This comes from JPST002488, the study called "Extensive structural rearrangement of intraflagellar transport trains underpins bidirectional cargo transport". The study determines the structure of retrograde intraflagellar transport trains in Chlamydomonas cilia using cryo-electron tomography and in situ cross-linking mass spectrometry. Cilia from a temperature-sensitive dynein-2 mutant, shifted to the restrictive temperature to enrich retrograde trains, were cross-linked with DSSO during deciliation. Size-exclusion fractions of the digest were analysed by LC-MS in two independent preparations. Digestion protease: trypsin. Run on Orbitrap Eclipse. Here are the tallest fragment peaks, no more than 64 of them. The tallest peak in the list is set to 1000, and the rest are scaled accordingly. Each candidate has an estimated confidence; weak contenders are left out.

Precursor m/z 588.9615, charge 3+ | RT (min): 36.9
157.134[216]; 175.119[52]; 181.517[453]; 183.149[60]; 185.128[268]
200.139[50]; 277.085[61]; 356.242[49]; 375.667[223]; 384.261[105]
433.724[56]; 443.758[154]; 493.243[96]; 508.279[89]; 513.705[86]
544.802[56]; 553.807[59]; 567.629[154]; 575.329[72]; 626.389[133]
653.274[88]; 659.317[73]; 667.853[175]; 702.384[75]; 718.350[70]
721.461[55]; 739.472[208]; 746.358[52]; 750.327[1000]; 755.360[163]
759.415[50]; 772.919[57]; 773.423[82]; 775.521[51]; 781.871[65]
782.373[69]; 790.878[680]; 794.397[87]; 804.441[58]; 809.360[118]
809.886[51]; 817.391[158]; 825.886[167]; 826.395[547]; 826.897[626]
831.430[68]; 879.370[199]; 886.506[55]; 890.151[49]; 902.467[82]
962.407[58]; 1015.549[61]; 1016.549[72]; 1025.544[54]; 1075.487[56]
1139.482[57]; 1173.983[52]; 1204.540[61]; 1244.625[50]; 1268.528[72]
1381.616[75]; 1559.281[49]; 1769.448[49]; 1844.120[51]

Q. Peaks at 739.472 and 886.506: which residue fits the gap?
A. Here the gap is 147.034, a match for methionine (M) with oxidation with its residue mass of 147.035.

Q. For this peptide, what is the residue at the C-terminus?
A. Lysine (K).

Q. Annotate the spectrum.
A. [(493.243, "y4"), (653.274, "y5 +C[+57.0215]"), (750.327, "y6 +P"), (375.667, "y6++"), (879.370, "y7 +E"), (513.705, "y8++ +M[+15.9949]"), (1139.482, "y9 +I"), (1268.528, "y10 +E"), (1381.616, "y11 +L"), (755.360, "y12++ +K"), (790.878, "y13++ +A"), (826.395, "y14++ +A"), (185.128, "b2 +IA"), (384.261, "b4 +AK"), (626.389, "b6 +LE"), (739.472, "b7 +I"), (886.506, "b8 +M[+15.9949]"), (443.758, "b8++"), (1015.549, "b9 +E"), (508.279, "b9++"), (809.886, "b14++"), (962.407, "y8-CH4SO"), (1075.487, "y9-CH4SO"), (1204.540, "y10-CH4SO"), (746.358, "y12-H2O++"), (781.871, "y13-H2O++"), (794.397, "y14-CH4SO++"), (817.391, "y14-H2O++"), (721.461, "b7-H2O"), (157.134, "a2"), (567.629, "precursor-CH4SO+++"), (200.139, "int. AK"), (277.085, "int. M[+15.9949]E"), (782.373, "y13-H2O++ iso1"), (826.897, "y14++ iso1"), (1016.549, "b9 iso1")]

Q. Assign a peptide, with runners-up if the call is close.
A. IAAKLEIM[+15.9949]EPC[+57.0215]C[+57.0215]SVK
Confidence: near certain

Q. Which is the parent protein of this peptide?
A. Cysteine synthase (CHLRE_16g685550v5, A8ISA9), residues 67 to 81; the same sequence is also encoded elsewhere (other genes: 1).